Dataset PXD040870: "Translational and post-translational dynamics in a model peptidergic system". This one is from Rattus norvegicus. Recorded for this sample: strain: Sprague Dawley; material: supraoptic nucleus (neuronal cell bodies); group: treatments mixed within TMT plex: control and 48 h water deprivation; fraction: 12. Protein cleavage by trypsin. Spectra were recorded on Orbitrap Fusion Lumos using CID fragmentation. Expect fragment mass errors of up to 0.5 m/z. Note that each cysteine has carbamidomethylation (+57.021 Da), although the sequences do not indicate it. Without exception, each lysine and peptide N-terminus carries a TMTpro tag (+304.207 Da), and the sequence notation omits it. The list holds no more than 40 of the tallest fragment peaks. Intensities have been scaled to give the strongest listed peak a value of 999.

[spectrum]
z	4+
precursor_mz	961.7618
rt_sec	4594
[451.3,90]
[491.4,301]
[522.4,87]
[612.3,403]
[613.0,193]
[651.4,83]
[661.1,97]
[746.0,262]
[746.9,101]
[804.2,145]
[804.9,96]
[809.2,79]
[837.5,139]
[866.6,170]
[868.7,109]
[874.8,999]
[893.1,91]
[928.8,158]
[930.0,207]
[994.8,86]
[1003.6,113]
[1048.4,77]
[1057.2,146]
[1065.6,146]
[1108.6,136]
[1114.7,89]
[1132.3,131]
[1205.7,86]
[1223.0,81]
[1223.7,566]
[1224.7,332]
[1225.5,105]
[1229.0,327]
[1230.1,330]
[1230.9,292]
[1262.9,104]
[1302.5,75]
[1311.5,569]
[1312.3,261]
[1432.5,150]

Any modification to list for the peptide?
Modifications to report: none.

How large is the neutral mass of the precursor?
Taking the proton mass 1.00728 off the m/z and then multiplying by 4 gives 3843.018 Da.

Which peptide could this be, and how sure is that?
KEDLEPPAQDQEAKEQEEGEEAK (99%)

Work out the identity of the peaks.
* 451.3 = y_1
* 491.4 = b_3 2+
* 522.4 = y_2
* 612.3 = b_5 2+ or y_8 2+
* 651.4 = y_3
* 661.1 = b_6 2+
* 809.2 = b_9 2+
* 837.5 = y_5
* 866.6 = b_2
* 874.8 = y_18 3+ or b_15 3+
* 893.1 = y_10 2+
* 928.8 = y_11 2+
* 1003.6 = b_18 3+
* 1057.2 = y_13 2+
* 1065.6 = b_20 3+
* 1108.6 = b_21 3+
* 1114.7 = y_14 2+
* 1132.3 = b_22 3+
* 1223.7 = y_8 or b_5
* 1262.9 = y_17 2+
* 1311.5 = b_15 2+ or y_18 2+
* 1432.5 = y_20 2+

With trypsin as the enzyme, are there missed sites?
Number missed: 2, directly after K1 and K14.

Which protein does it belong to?
Gamma-synuclein (Sncg, Q63544), residues 97 to 119.